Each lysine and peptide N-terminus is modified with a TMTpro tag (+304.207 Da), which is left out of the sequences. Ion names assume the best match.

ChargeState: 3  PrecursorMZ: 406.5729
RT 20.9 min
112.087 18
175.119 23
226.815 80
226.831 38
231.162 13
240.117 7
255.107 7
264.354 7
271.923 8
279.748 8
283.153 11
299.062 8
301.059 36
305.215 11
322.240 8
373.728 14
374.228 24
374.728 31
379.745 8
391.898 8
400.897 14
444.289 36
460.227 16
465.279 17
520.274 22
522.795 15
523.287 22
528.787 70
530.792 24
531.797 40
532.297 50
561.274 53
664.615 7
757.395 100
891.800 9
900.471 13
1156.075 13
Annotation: 175.119 -> y1 +R | 460.227 -> y4 +GNN | 561.274 -> y5 +T | 757.395 -> y7 +PV | 231.162 -> b1^2+ +R | 379.745 -> b4^2+ +PVT | 465.279 -> b6^2+ +GN | 400.897 -> parent-NH3^3+ | 112.087 -> imm(R-NH3) | 305.215 -> tag ion
Rank 1: RPVTGNNR
Match probability: 0.98
Not ruled out: none
Mods: only the fixed ones | Chemical formula: C44[13C]7H89N17[15N]2O15 | Theoretical neutral mass: 1216.6961 Da | Error: +0.6 ppm | Backbone bonds with an ion: 5 of 7 | Measured neutral mass: 1216.697 Da | Order taken from the database: P2-V3, G5-N6

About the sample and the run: Protease used: trypsin. The mass spectrometer used for acquisition was Orbitrap Fusion Lumos.